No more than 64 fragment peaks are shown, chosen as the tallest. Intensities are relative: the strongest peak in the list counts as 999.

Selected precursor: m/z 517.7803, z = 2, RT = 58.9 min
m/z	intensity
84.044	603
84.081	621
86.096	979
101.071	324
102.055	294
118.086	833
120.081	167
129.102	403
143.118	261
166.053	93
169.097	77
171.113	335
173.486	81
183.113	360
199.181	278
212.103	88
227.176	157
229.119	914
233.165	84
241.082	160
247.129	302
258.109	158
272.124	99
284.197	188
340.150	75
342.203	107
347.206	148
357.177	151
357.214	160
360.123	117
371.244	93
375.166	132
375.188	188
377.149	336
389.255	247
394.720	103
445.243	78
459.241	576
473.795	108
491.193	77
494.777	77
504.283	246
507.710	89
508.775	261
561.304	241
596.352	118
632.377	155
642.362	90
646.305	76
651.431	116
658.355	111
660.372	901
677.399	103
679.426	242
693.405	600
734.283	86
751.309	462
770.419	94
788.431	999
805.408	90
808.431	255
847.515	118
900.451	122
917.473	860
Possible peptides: {"KFLDGVQEV": "99%"}
PTMs: none
Monoisotopic mass: 1033.5444 Da
Mass error: +1.6 ppm
Bonds covered: 6 of 8
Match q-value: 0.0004
Stretches of unproven order: K1-L3
Peak labels: 84.044 (immonium E-18), 84.081 (immonium K-17), 86.096 (immonium L/I), 101.071 (immonium Q), 102.055 (immonium E), 118.086 (y1), 120.081 (immonium F), 229.119 (y2-18), 247.129 (y2), 258.109 (internal QE), 272.124 (internal DGV), 357.177 (y3-18), 371.244 (b3-18), 375.188 (y3), 389.255 (b3), 394.720 (b7^2), 459.241 (b8^2), 504.283 (b4), 508.775 (parent-18^2), 561.304 (b5), 632.377 (a6), 642.362 (b6-18), 646.305 (y6), 660.372 (b6), 770.419 (b7-18), 788.431 (b7), 900.451 (b8-17), 917.473 (b8)

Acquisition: Material from Homo sapiens was analysed. Experimental condition: run type: fraction series; strain: SK-N-MC expressing HLA-A*02:01; material: cells; health: Ewing sarcoma; treatment: interferon gamma; dose: 100 IU/mL; time: 24 h; extract: HLA class I peptides (bb7.2 immunoprecipitation); fraction: 8. The workflow contained no protease digestion step. Run on Orbitrap Fusion, fragmented with HCD.